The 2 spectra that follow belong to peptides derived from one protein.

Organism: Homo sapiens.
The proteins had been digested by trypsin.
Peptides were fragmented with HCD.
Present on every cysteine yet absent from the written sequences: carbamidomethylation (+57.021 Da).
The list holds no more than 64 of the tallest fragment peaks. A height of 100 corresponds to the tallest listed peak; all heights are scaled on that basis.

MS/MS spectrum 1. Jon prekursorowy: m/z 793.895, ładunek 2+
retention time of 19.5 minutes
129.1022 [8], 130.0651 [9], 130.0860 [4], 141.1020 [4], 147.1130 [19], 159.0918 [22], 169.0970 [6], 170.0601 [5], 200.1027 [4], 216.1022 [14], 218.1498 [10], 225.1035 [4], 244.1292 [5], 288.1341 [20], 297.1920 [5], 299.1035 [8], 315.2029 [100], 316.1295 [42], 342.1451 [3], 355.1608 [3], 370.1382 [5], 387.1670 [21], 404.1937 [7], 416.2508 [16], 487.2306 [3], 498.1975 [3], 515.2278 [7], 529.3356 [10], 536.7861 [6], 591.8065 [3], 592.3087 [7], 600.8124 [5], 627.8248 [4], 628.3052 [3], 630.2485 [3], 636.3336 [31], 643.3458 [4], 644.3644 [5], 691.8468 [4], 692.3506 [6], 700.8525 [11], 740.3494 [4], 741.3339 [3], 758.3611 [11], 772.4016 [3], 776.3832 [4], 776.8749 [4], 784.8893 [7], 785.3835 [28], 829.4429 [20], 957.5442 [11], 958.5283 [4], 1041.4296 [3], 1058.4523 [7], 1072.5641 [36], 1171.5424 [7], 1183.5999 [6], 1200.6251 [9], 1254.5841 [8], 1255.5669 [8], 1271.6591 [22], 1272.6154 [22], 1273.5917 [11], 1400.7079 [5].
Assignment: WEAQN(+0.98)KGQDLTPAK
P(correct): 99%
Also possible: none
Fragment assignments:
129.1022 y1-18
130.0860 y1-17
141.1020 int(PA-28)
147.1130 y1
159.0918 imm W
169.0970 int(PA)
200.1027 int(AQ)
218.1498 y2
244.1292 int(N(+0.98)K)
288.1341 a2
297.1920 y3-18
315.2029 y3
316.1295 b2
387.1670 b3
416.2508 y4
487.2306 a4
498.1975 b4-17
515.2278 b4
529.3356 y5
536.7861 y10(2+)
591.8065 y11-18(2+)
592.3087 y11-17(2+)
600.8124 y11(2+)
627.8248 y12-17(2+)
630.2485 b5
636.3336 y12(2+)
644.3644 y6
691.8468 y13-18(2+)
692.3506 y13-18(2+) iso1
700.8525 y13(2+)
784.8893 parent-18(2+)
785.3835 parent-17(2+)
829.4429 y8
957.5442 y9
1041.4296 b9-17
1058.4523 b9
1072.5641 y10
1171.5424 b10
1183.5999 y11-17
1200.6251 y11
1254.5841 b11-18
1255.5669 b11-17
1271.6591 y12
1400.7079 y13

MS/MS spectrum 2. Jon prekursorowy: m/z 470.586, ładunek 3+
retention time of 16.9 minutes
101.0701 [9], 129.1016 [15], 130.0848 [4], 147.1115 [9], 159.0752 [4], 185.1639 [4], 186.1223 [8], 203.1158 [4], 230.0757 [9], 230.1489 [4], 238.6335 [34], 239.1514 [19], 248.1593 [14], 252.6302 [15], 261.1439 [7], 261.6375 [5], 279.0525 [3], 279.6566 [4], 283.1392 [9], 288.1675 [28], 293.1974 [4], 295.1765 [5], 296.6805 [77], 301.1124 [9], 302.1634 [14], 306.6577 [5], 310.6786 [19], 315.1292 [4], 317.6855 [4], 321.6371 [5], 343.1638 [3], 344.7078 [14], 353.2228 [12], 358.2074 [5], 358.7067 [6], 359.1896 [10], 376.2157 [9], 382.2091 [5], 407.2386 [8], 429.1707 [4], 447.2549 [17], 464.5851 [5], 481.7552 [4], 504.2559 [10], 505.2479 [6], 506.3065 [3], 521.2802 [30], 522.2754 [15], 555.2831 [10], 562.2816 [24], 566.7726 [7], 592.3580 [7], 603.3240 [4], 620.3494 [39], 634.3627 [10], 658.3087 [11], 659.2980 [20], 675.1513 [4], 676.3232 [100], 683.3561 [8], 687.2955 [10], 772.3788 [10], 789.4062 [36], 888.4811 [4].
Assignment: (-17.03)-QKPANVLNDAQTK
P(correct): 99%
Also possible: none
Fragment assignments:
101.0701 imm Q
129.1016 y1-18
130.0848 y1-17
147.1115 y1
230.0757 int(ND)
230.1489 y2-18
248.1593 y2
252.6302 b5-18(2+)
261.6375 b5(2+)
283.1392 int(PAN)
301.1124 int(NDA)
302.1634 b6-18(2+)
315.1292 int(DAQ)
358.2074 y3-18
358.7067 b7-18(2+)
359.1896 y3-17
376.2157 y3
382.2091 int(PANV)
429.1707 int(NDAQ)
447.2549 y4
464.5851 parent-18(3+)
504.2559 b5-18
505.2479 b5-17
522.2754 b5
562.2816 y5
603.3240 b6-18
658.3087 y6-18
659.2980 y6-17
676.3232 y6
772.3788 y7-17
789.4062 y7
888.4811 y8

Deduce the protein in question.
Thyroglobulin (TG, P01266).